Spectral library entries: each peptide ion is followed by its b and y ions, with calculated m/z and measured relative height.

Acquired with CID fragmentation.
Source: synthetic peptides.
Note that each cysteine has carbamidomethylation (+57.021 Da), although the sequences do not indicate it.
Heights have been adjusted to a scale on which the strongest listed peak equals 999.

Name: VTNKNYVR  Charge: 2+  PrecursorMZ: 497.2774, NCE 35
894.479 51 = y7
819.436 107 = b7
793.432 406 = y6
720.367 38 = b6
679.389 226 = y5
557.304 87 = b5
551.294 592 = y4
447.743 999 = y7++
443.261 128 = b4
437.251 157 = y3
410.222 20 = b7++
397.219 647 = y6++
340.198 64 = y5++
315.166 37 = b3
279.156 7 = b5++
276.150 21 = y4++
274.187 59 = y2
201.123 75 = b2
175.119 107 = y1

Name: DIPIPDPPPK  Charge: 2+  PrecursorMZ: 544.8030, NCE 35
973.572 1 = y9
942.493 3 = b9
860.488 109 = y8
845.440 1 = b8
763.435 6 = y7
748.388 3 = b7
651.335 65 = b6
650.351 121 = y6
553.298 1 = y5
536.308 17 = b5
487.289 3 = y9++
439.255 82 = b4
438.271 183 = y4
430.747 999 = y8++
382.221 1 = y7++
341.218 2 = y3
326.171 14 = b3
277.153 1 = y5++
244.166 1 = y2
229.118 28 = b2

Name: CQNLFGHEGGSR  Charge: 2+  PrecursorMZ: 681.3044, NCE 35
1201.571 4 = y11
1187.490 71 = b11
1100.458 26 = b10
1073.512 341 = y10
1043.436 20 = b9
986.415 169 = b8
959.469 244 = y9
857.372 130 = b7
846.385 950 = y8
720.313 31 = b6
699.317 803 = y7
663.292 999 = b5
642.295 255 = y6
601.289 40 = y11++
594.249 6 = b11++
537.260 145 = y10++
522.222 24 = b9++
516.224 260 = b4
505.237 226 = y5
480.238 21 = y9++
429.190 7 = b7++
423.696 19 = y8++
403.139 212 = b3
376.194 256 = y4
350.162 18 = y7++
321.651 28 = y6++
319.172 30 = y3
289.096 142 = b2
262.151 21 = y2

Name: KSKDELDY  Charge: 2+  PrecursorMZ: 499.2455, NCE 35
869.389 352 = y7
816.410 405 = b7
782.357 87 = y6
701.383 252 = b6
654.262 18 = y5
588.299 63 = b5
539.235 51 = y4
459.256 133 = b4
435.198 19 = y7++
410.192 51 = y3
408.709 999 = b7++
391.682 67 = y6++
351.195 26 = b6++
344.229 36 = b3
297.108 231 = y2
230.132 4 = b4++
216.134 36 = b2
182.081 320 = y1

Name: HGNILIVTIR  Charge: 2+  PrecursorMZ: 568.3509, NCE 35
998.636 707 = y9
961.583 688 = b9
941.614 773 = y8
848.499 59 = b8
827.571 478 = y7
747.451 119 = b7
714.487 999 = y6
648.383 276 = b6
601.403 444 = y5
535.299 253 = b5
499.821 19 = y9++
488.319 367 = y4
481.295 397 = b9++
471.311 28 = y8++
422.215 534 = b4
389.251 128 = y3
374.229 80 = b7++
309.131 220 = b3
301.205 27 = y5++
288.203 32 = y2
268.153 71 = b5++
195.088 337 = b2
175.119 250 = y1

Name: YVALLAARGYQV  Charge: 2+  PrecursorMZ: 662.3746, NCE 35
1206.663 31 = b11
1160.679 1 = y11
1078.604 591 = b10
1061.610 130 = y10
990.573 49 = y9
915.541 95 = b9
877.489 216 = y8
858.520 454 = b8
764.405 388 = y7
702.419 110 = b7
693.368 214 = y6
631.381 205 = b6
622.331 160 = y5
603.835 999 = b11++
560.344 194 = b5
539.806 121 = b10++
531.309 25 = y10++
495.790 3 = y9++
466.230 104 = y4
458.274 10 = b9++
447.260 121 = b4
439.248 3 = y8++
429.763 5 = b8++
409.208 23 = y3
334.176 81 = b3
263.139 65 = b2
246.145 112 = y2

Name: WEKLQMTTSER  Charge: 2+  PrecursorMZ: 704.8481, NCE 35
1234.577 36 = b10
1222.610 21 = y10
1105.535 16 = b9
1093.567 208 = y9
1018.503 26 = b8
965.472 727 = y8
917.455 47 = b7
852.388 746 = y7
816.407 87 = b6
724.329 409 = y6
685.367 105 = b5
617.792 17 = b10++
611.808 99 = y10++
593.289 204 = y5
557.308 318 = b4
553.271 61 = b9++
547.287 999 = y9++
509.755 3 = b8++
492.241 109 = y4
483.240 16 = y8++
459.231 5 = b7++
444.224 119 = b3
391.194 47 = y3
343.187 1 = b5++
316.129 98 = b2
304.162 12 = y2
297.148 3 = y5++

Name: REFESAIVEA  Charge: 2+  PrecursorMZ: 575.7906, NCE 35
1061.526 5 = b9
994.473 1 = y9
932.484 398 = b8
865.430 1 = y8
833.415 318 = b7
720.331 48 = b6
718.362 3 = y7
649.294 8 = b5
589.319 5 = y6
562.262 20 = b4
531.267 999 = b9++
502.287 5 = y5
466.745 338 = b8++
433.219 4 = b3
431.250 23 = y4
417.211 53 = b7++
360.669 1 = b6++
325.151 1 = b5++
318.166 114 = y3
286.151 3 = b2
219.098 85 = y2

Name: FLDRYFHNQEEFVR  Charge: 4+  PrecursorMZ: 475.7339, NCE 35
1093.521 2 = b8
979.478 4 = b7
921.442 1 = y7
863.405 2 = b13++
842.420 8 = b6
820.384 6 = y12++
813.870 33 = b12++
807.400 4 = y6
740.336 227 = b11++
695.351 7 = b5
684.820 29 = y10++
679.341 53 = y5
675.815 450 = b10++
611.294 206 = b9++
603.289 57 = y9++
584.953 477 = y13+++
550.298 235 = y4
547.264 999 = b8++
547.259 999 = y12+++
542.916 26 = b12+++
532.288 73 = b4
529.754 10 = y8++
508.916 44 = y11+++
493.893 265 = b11+++
490.243 34 = b7++
461.225 125 = y7++
450.879 413 = b10+++
421.256 456 = y3
407.865 176 = b9+++
404.203 34 = y6++
402.528 40 = y9+++
376.187 40 = b3
365.179 23 = b8+++
348.179 22 = b5++
340.174 30 = y5++
327.164 4 = b7+++
274.187 109 = y2
266.648 5 = b4++
261.160 93 = b2
211.132 42 = y3++
175.119 55 = y1

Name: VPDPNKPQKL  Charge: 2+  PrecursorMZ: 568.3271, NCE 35
1036.579 31 = y9
1004.552 6 = b9
939.526 118 = y8
876.457 124 = b8
824.499 549 = y7
748.399 18 = b7
727.446 23 = y6
651.346 102 = b6
613.403 23 = y5
523.251 15 = b5
518.793 999 = y9++
502.780 655 = b9++
485.308 164 = y4
470.267 206 = y8++
438.732 15 = b8++
412.753 411 = y7++
409.208 7 = b4
388.255 9 = y3
364.227 2 = y6++
312.155 250 = b3
260.197 49 = y2
197.128 32 = b2